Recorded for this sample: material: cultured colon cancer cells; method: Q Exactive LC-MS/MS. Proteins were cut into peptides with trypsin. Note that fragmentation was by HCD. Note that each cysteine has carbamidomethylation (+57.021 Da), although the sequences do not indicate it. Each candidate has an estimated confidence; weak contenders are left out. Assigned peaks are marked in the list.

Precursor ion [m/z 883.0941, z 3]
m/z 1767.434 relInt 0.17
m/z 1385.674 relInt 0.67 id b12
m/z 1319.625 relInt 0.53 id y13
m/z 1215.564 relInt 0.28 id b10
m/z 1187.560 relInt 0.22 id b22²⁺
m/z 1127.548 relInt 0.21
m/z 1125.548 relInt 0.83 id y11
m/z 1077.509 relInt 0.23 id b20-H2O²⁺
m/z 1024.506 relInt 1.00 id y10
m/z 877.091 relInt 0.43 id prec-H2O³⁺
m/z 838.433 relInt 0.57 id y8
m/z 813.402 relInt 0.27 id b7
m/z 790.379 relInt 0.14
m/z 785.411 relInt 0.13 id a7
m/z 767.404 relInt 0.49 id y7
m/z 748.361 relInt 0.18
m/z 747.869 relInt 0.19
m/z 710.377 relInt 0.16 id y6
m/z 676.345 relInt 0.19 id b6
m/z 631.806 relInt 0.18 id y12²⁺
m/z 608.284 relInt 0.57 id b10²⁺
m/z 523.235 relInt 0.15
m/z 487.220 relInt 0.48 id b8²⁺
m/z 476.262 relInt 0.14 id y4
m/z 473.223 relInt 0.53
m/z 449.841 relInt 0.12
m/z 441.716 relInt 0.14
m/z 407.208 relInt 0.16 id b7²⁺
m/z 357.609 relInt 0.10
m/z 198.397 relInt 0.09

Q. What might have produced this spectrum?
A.
- YRDAGLHCLELGHTGEAGPHAMVR, near certain, 99%